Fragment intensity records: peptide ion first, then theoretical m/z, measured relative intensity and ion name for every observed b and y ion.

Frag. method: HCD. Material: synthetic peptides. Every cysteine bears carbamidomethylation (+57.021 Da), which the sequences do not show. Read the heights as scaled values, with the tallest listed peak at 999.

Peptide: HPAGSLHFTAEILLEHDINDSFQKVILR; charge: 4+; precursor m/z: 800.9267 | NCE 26
175.119 | 182 [y1]
235.119 | 999 [b2]
283.145 | 23 [b8^3]
288.203 | 82 [y2]
306.156 | 49 [b3]
314.729 | 43 [y5^2]
350.680 | 456 [b7^2]
378.758 | 38 [y6^2]
401.287 | 120 [y3]
424.214 | 282 [b8^2]
452.292 | 41 [y7^2]
474.738 | 217 [b9^2]
495.808 | 368 [y8^2]
500.355 | 216 [y4]
510.257 | 161 [b10^2]
528.955 | 64 [y13^3]
553.322 | 36 [y9^2]
563.294 | 210 [b6]
574.778 | 594 [b11^2]
609.664 | 47 [y15^3]
610.343 | 95 [y10^2]
623.648 | 100 [b17^3]
628.450 | 150 [y5]
631.320 | 399 [b12^2]
647.358 | 71 [y16^3]
661.343 | 64 [b18^3]
666.885 | 120 [y11^2]
685.053 | 47 [y17^3]
687.862 | 357 [b13^2]
700.353 | 146 [b7]
724.399 | 131 [y12^2]
737.699 | 44 [b20^3]
744.404 | 105 [b14^2]
756.509 | 101 [y6]
785.429 | 85 [y20^3]
792.928 | 605 [y13^2]
808.925 | 116 [b15^2]
834.451 | 66 [y21^3]
857.450 | 291 [y14^2]
877.455 | 45 [b16^2]
880.138 | 65 [y22^3]
913.992 | 294 [y15^2]
965.850 | 50 [y25^3]
970.534 | 292 [y16^2]
989.529 | 303 [y26^3]
1021.880 | 275 [y27^3]
1027.076 | 107 [y17^2]
1091.597 | 123 [y18^2]
1106.045 | 58 [b20^2]
1127.115 | 160 [y19^2]
1177.639 | 252 [y20^2]
1219.679 | 95 [y10]
1251.174 | 91 [y21^2]
1332.763 | 58 [y11]

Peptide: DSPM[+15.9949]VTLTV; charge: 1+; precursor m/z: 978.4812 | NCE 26
219.134 | 58 [y2]
300.119 | 29 [b3]
332.218 | 19 [y3]
433.266 | 34 [y4]
447.154 | 766 [b4]
532.334 | 54 [y5]
546.223 | 899 [b5]
647.271 | 883 [b6]
760.355 | 822 [b7]
776.422 | 999 [y7]
861.402 | 687 [b8]
863.454 | 16 [y8]

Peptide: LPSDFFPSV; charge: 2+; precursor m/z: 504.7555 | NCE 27
118.086 | 473 [y1]
205.118 | 156 [y2]
211.144 | 112 [b2]
302.171 | 617 [y3]
560.271 | 221 [b5]
707.340 | 999 [b6]
891.425 | 219 [b8]